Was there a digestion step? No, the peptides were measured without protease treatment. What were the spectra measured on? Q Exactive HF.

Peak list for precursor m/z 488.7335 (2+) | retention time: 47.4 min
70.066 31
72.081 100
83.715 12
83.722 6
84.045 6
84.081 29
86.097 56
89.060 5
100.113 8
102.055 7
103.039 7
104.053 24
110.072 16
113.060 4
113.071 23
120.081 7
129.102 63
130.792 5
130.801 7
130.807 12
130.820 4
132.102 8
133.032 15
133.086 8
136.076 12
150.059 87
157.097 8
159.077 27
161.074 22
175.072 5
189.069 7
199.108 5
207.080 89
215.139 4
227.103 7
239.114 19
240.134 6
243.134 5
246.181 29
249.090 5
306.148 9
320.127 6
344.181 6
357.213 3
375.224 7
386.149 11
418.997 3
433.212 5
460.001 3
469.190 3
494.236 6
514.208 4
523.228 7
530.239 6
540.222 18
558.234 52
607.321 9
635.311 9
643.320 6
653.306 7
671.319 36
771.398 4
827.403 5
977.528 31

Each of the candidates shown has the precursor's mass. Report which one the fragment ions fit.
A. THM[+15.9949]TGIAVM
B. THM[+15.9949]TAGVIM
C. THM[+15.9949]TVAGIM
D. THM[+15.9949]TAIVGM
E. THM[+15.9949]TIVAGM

Select D (THM[+15.9949]TAIVGM).

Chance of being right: 99%
Labelled peaks: imm V 72.081, imm L/I 86.097, imm M 104.053, imm H 110.072, internal VG-CO 129.102, y1 150.059, internal VG 157.097, y2-H2O 189.069, y2 207.080, b2 239.114, internal M[+15.9949]T 249.090, y3 306.148, internal M[+15.9949]TA 320.127, b3 386.149, internal M[+15.9949]TAI 433.212, b4-H2O 469.190, b5-CH4SO 494.236, a5 530.239, b5-H2O 540.222, b5 558.234, b6-CH4SO 607.321, a6 643.320, b6-H2O 653.306, b6 671.319, b8 827.403